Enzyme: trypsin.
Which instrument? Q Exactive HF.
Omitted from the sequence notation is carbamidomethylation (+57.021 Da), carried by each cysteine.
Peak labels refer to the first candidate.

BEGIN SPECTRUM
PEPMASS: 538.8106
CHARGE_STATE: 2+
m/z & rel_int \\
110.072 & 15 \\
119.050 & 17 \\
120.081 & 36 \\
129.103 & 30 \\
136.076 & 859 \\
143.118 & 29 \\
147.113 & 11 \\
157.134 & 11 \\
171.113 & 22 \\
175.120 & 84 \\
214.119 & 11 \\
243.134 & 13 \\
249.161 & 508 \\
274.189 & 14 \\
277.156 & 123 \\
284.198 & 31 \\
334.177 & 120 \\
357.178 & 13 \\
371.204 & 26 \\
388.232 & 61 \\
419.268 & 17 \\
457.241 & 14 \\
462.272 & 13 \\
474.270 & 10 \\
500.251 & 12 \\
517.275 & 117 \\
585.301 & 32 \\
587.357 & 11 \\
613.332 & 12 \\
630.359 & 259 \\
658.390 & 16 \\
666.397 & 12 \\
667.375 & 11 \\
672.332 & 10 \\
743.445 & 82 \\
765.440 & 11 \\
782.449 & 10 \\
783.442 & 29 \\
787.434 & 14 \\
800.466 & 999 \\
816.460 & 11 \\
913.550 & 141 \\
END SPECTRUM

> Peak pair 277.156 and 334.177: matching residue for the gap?
With a residue mass of 57.021, glycine (G) matches the gap of 57.021.

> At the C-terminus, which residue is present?
R (arginine).

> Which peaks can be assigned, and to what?
175.120 y1 +R; 274.189 y2 +V; 388.232 y3 +N; 517.275 y4 +E; 630.359 y5 +L; 743.445 y6 +L; 800.466 y7 +G; 913.550 y8 +L; 277.156 b2 +YL; 334.177 b3 +G; 371.204 y3-NH3; 500.251 y4-NH3; 613.332 y5-NH3; 782.449 y7-H2O; 783.442 y7-NH3; 249.161 a2; 143.118 int LG-CO; 171.113 int LG; 214.119 int NV; 243.134 int LE; 284.198 int LGL; 357.178 int LEN; 136.076 immonium Y

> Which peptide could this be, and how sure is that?
YLGLLENVR
Assignment confidence: 99%

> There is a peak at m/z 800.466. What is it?
The signal at m/z 800.466 is annotated y7: the last 7 residues (GLLENVR), charge 1+.

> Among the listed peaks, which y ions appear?
y1, y2, y3, y4, y5, y6, y7 and y8.